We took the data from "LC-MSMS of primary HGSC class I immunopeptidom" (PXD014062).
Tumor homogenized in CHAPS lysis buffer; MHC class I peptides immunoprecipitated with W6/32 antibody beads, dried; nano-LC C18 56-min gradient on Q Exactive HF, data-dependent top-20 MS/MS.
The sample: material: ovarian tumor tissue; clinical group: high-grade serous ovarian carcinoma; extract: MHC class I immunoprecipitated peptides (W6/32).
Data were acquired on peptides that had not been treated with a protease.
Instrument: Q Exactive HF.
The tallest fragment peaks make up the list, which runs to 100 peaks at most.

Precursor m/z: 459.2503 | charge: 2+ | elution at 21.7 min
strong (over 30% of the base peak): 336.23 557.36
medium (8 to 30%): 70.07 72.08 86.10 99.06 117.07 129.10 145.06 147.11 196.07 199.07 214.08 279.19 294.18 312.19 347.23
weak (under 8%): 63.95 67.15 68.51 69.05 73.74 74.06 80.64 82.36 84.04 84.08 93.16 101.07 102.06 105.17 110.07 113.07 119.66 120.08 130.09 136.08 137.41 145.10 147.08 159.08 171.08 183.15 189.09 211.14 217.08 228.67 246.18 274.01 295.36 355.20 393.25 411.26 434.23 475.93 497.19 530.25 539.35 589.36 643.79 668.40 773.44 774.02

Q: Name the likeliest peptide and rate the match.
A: GSSEPITVK 99%

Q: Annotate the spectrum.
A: 70.07 P immonium, 72.08 V immonium, 74.06 T immonium, 84.04 E-H2O immonium, 84.08 K-NH3 immonium, 86.10 L/I immonium, 102.06 E immonium, 117.07 a2, 129.10 y1-H2O, 130.09 y1-NH3, 145.06 b2, 147.11 y1, 183.15 internal-PI-CO, 189.09 internal-SE-CO, 199.07 internal-SE-H2O, 211.14 internal-PI, 214.08 b3-H2O, 217.08 internal-SE, 246.18 y2, 279.19 y5++, 294.18 internal-PIT-H2O, 312.19 internal-PIT, 347.23 y3, 411.26 internal-PITV, 539.35 y5-H2O, 557.36 y5, 668.40 y6-H2O, 773.44 y7

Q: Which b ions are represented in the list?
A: b2.

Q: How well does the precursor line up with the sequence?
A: The calculated m/z is 459.2506, so the error is -0.6 ppm.